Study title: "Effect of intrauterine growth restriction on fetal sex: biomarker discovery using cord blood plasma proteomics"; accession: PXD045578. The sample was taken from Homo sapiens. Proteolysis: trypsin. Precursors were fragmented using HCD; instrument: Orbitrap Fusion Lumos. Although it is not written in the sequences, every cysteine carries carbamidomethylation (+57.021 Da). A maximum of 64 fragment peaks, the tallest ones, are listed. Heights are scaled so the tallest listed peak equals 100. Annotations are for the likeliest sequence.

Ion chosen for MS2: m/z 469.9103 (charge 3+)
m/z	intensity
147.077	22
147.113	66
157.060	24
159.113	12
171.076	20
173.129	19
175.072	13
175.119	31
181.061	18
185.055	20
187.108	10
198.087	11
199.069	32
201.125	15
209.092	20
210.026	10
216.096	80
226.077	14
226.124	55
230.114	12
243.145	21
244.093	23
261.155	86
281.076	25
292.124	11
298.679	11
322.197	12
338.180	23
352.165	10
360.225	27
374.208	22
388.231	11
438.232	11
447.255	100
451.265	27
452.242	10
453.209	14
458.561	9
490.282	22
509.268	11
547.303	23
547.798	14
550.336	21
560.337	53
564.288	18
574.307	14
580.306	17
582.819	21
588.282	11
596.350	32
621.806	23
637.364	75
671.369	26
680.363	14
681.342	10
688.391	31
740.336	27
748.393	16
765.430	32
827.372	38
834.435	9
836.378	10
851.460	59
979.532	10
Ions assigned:
147.113  y_1 +K
261.155  y_2 +N
360.225  y_3 +V
447.255  y_4 +S
560.337  y_5 +I
688.391  y_6 +Q
851.460  y_7 +Y
490.282  y_8 2+ +K
547.303  y_9 2+ +N
582.819  y_10 2+ +A
244.093  b_2 +NE
243.145  y_2-H2O
671.369  y_6-NH3
834.435  y_7-NH3
574.307  y_10-NH3 2+
216.096  a_2
159.113  int(SV-CO)
173.129  int(IS-CO)
187.108  int(SV)
201.125  int(IS)
Interpretation: NEANKYQISVNK (0.99)
Modifications: none | Molecular formula: C60H98N18O21 | Mass error: -4.5 ppm | Matched intensity: 45% | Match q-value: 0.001 | Protein: Fibrinogen beta chain (FGB, P02675) | Organism: Homo sapiens | Measured neutral mass: 1406.709 Da | Termini: one end was not made by the enzyme | Order taken from the database: N1-E2